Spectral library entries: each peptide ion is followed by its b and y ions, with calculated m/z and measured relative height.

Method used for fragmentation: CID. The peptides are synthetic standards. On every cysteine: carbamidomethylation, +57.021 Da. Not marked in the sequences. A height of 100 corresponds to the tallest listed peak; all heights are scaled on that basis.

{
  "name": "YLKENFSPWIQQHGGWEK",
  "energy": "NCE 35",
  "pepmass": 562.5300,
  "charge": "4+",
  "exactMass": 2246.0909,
  "ms2": [[683.339, 100, "y11^2"], [455.895, 88, "y11^3"], [441.721, 32, "b7^2"], [485.230, 23, "y8^2"], [726.855, 16, "y12^2"], [657.655, 14, "y16^3"], [657.988, 14, "b16^3"], [882.436, 14, "b7"], [795.404, 9, "b6"], [541.773, 9, "y9^2"], [634.812, 8, "y10^2"], [398.205, 7, "b6^2"], [695.350, 5, "y17^3"], [277.155, 4, "b2"], [534.292, 3, "b4"], [490.248, 2, "b8^2"], [648.335, 2, "b5"], [405.250, 2, "b3"], [519.256, 2, "y4"], [576.278, 2, "y5"], [423.544, 1, "y10^3"], [713.337, 1, "y6"], [800.389, 1, "y13^2"], [576.955, 1, "b14^3"], [583.287, 1, "b9^2"], [324.671, 1, "b5^2"], [462.235, 1, "y3"], [361.517, 1, "y9^3"], [421.201, 1, "y7^2"], [357.172, 1, "y6^2"], [533.928, 1, "y13^3"], [595.962, 1, "b15^3"], [969.454, 1, "y8"], [276.155, 1, "y2"], [841.395, 1, "y7"], [1082.538, 1, "y9"], [323.823, 1, "y8^3"], [979.488, 1, "b8"], [703.859, 1, "b11^2"], [836.418, 1, "b13^2"], [260.132, 1, "y4^2"], [267.650, 1, "b4^2"], [281.137, 1, "y7^3"], [238.450, 1, "y6^3"], [893.439, 1, "b15^2"], [857.410, 1, "y14^2"], [557.947, 1, "b13^3"], [1165.568, 1, "b9"], [203.128, 1, "b3^2"], [986.479, 1, "b16^2"], [1278.652, 1, "b10"]]
}

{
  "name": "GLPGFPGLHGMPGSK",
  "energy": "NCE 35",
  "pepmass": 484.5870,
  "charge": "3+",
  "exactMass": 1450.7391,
  "ms2": [[592.798, 100, "y12^2"], [171.113, 76, "b2"], [467.251, 51, "b10^2"], [564.287, 45, "y11^2"], [472.255, 24, "b5"], [268.166, 14, "b3"], [490.753, 14, "y10^2"], [442.226, 8, "y9^2"], [325.187, 7, "b4"], [388.219, 7, "y4"], [576.281, 5, "y6"], [413.716, 5, "y8^2"], [713.340, 3, "y7"], [626.330, 3, "b7"], [653.324, 3, "b14^2"], [357.174, 3, "y7^2"], [569.308, 3, "b6"], [532.771, 2, "b11^2"], [581.297, 2, "b12^2"], [194.613, 1, "y4^2"], [147.113, 1, "y1"], [234.145, 1, "y2"], [883.445, 1, "y9"], [739.414, 1, "b8"], [291.166, 1, "y3"], [980.498, 1, "y10"], [260.133, 1, "y5^2"]]
}

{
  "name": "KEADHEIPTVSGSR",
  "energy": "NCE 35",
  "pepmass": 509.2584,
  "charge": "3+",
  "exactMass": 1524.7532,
  "ms2": [[412.201, 100, "b7^2"], [352.190, 83, "y7^2"], [703.373, 82, "y7"], [823.394, 49, "b7"], [355.659, 30, "b6^2"], [406.204, 17, "y4"], [710.310, 15, "b6"], [560.785, 11, "b10^2"], [606.321, 10, "y6"], [699.336, 9, "y13^2"], [408.732, 7, "y8^2"], [460.727, 6, "b8^2"], [505.273, 5, "y5"], [319.172, 5, "y3"], [604.301, 4, "b11^2"], [581.268, 4, "b5"], [816.457, 3, "y8"], [291.138, 2, "b5^2"], [634.815, 2, "y12^2"], [541.783, 2, "y10^2"], [444.209, 2, "b4"], [945.500, 1, "y9"], [632.812, 1, "b12^2"], [473.254, 1, "y9^2"], [253.140, 1, "y5^2"], [262.151, 1, "y2"], [175.119, 1, "y1"], [920.447, 1, "b8"], [258.145, 1, "b2"], [1021.495, 1, "b9"], [676.328, 1, "b13^2"], [329.182, 1, "b3"], [203.606, 1, "y4^2"], [1120.563, 1, "b10"], [511.251, 1, "b9^2"], [165.095, 1, "b3^2"]]
}